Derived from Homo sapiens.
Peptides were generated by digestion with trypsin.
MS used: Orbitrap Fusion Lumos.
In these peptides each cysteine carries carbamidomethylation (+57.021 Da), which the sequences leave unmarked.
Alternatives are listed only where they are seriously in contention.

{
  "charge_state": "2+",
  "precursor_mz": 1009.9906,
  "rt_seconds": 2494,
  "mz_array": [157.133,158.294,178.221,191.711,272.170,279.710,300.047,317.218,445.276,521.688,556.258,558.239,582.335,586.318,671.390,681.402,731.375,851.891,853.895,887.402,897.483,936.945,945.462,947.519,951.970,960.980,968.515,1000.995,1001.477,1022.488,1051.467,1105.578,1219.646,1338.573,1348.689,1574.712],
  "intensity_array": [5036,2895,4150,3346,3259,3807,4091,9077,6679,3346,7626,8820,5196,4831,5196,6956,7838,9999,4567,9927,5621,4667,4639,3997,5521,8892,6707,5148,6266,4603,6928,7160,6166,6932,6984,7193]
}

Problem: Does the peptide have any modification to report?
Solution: Negative.

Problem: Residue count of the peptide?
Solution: Length: 18 residues.

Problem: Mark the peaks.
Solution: 157.13: a2, 317.22: y3, 445.28: y4, 558.24: b5, 582.34: y5, 681.40: y6, 731.38: y13^2, 851.89: b15^2, 887.40: b16^2, 897.48: y8, 936.95: b17^2, 968.52: y9, 1001.00: parent-H2O^2, 1001.48: parent-NH3^2, 1051.47: b9, 1105.58: y10, 1338.57: b12, 1574.71: b14

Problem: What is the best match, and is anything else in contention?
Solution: ALEEDIENHATDVHQAVK
Posterior probability: 0.99
Alternatives: none

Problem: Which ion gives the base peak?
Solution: mz=851.891; ion=b15^2; description=the first 15 residues (ALEEDIENHATDVHQ), charge 2+